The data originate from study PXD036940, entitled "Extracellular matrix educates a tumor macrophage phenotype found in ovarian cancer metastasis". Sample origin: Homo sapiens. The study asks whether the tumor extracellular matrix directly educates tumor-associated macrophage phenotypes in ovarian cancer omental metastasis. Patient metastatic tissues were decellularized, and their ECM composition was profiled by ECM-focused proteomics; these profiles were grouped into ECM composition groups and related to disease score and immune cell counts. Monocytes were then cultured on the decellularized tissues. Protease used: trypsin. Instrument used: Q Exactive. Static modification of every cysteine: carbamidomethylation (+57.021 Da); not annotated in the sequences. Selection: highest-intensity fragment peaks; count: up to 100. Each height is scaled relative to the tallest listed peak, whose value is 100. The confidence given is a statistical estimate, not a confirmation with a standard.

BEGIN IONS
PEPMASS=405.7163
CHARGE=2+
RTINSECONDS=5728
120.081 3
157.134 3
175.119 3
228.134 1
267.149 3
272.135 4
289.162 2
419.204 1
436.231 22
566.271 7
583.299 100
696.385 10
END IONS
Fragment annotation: y1 (175.119); y4 (436.231); y5 (583.299); y6 (696.385); b2 (228.134); y4-NH3 (419.204); y5-NH3 (566.271); Imm-F (120.081)
Best match: NIFGGFR
Estimated probability: 99%
Other candidates: none
Modifications: none
Theoretical neutral mass: 809.4184 Da
Cleavages seen: 4 of 6
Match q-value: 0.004
Protein: Mitochondrial adenyl nucleotide antiporter SLC25A24 (SLC25A24, Q6NUK1)
Species: Homo sapiens
Observed mass: 809.418 Da
Stretches of unproven order: G4-F6